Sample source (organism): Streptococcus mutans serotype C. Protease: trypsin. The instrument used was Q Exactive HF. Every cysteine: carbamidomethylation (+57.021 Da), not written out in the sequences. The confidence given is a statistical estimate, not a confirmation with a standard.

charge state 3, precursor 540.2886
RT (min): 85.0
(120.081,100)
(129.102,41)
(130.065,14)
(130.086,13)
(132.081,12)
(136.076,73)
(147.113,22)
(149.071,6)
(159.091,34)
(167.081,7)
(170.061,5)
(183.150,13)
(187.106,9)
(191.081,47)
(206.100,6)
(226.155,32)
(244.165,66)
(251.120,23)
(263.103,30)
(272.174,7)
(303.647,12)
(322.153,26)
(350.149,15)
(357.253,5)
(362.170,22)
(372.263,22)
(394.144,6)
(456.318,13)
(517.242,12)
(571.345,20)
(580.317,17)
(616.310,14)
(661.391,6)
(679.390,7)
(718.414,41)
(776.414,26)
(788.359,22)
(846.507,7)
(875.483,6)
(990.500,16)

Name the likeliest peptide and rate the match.
KQMEVDGIFDVLPK
Probability correct: 99%
Next best: n/a

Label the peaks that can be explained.
b2-18^2 = 120.081; y1-18 = 129.102; y1-17 = 130.086; y1 = 147.113; y2-18 = 226.155; y2 = 244.165; y3 = 357.253; int FDV = 362.170; y4 = 456.318; b4 = 517.242; y5 = 571.345; b5 = 616.310; y6 = 718.414; b7 = 788.359

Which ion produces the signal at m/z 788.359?
Ion b7 is the peak at m/z 788.359: the first 7 residues (KQMEVDG), charge 1+.

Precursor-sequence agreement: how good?
Against the calculated m/z of 540.2885, the error is +0.2 ppm.

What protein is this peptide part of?
Small ribosomal subunit protein uS2 (rpsB, Q8DS11), residues 118 to 131.

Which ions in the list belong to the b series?
b4, b5 and b7.